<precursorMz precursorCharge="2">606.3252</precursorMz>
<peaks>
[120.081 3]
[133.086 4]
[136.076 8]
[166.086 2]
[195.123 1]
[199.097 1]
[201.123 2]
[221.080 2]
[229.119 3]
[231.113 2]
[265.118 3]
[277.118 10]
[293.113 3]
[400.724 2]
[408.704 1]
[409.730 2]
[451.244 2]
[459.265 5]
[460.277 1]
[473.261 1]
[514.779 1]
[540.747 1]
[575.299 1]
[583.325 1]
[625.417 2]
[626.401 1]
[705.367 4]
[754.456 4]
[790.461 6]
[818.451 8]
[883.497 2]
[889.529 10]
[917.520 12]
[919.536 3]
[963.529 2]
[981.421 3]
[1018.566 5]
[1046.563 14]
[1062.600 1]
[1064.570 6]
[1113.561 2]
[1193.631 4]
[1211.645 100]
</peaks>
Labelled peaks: 166.086: y1 | 919.536: y7 | 460.277: y7^2 | 293.113: b2 | 705.367: b5 | 818.451: b6 | 409.730: b6^2 | 917.520: b7 | 459.265: b7^2 | 1046.563: b8 | 277.118: y2-H2O | 400.724: b6-H2O^2 | 514.779: b8-H2O^2 | 265.118: a2 | 790.461: a6 | 889.529: a7 | 1018.566: a8 | 1211.645: precursor | 120.081: imm. F | 136.076: imm. Y
Peptide candidates:
  YEQRKIVEF (99%)
Modified residues: none
Calculated monoisotopic mass: 1210.6346 Da
Intensity explained: 80%
Bonds covered: 5 of 8
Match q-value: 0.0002
From protein: Sodium/potassium-transporting ATPase subunit alpha-1 (ATP1A1, P05023)
Protein's organism: Homo sapiens
Stretches of unproven order: Y1-E2, Q3-K5

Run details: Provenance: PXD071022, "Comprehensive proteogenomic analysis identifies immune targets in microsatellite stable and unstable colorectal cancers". Source organism: Homo sapiens. Conditions of this sample: material: primary tumor tissue (large intestine); clinical group: colorectal adenocarcinoma; extract: HLA class I peptides (W6/32 immunoprecipitation). Digestion protocol: none (no protease). The instrument in this experiment was Orbitrap Ascend.